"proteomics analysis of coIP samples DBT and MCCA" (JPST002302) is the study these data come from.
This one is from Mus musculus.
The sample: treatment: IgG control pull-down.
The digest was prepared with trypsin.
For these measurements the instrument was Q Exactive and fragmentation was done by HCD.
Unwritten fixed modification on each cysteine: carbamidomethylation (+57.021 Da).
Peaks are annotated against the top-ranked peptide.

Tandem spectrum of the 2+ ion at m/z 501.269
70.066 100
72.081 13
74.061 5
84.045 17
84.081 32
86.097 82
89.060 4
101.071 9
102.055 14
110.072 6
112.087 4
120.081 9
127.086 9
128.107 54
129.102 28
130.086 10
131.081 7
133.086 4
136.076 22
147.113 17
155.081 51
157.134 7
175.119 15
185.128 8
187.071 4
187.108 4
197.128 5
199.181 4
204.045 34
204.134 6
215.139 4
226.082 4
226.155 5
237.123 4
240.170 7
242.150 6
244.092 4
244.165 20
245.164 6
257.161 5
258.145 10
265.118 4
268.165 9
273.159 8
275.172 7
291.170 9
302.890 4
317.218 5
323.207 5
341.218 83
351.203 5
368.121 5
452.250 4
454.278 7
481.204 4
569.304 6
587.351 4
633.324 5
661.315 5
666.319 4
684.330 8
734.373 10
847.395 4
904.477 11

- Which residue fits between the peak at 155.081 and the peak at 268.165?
  The difference is 113.084, which corresponds to leucine or isoleucine (L/I), residue mass 113.084.

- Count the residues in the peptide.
  It contains 9 residues.

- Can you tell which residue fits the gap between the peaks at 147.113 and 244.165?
  Between the peaks lies a gap of 97.052, matching proline (P), for which the residue mass is 97.053.

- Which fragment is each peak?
    147.113 y1 +K
  244.165 y2 +P
  341.218 y3 +P
  633.324 y5 +YE
  734.373 y6 +T
  904.477 y8 +GI
  155.081 b2 +PG
  268.165 b3 +I
  661.315 b6 +TYE
  129.102 y1-H2O
  130.086 y1-NH3
  226.155 y2-H2O
  323.207 y3-H2O
  452.250 y4-H2O
  351.203 b4-H2O
  127.086 a2
  240.170 a3
  197.128 int IT-H2O
  215.139 int IT
  237.123 int TY-CO
  265.118 int TY
  70.066 Imm-P
  74.061 Imm-T
  84.045 Imm-E-H2O
  84.081 Imm-K-NH3
  86.097 Imm-L/I
  102.055 Imm-E
  136.076 Imm-Y

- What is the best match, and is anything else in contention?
  PGITYEPPK
Chance of being right: 99%
Other possibilities: none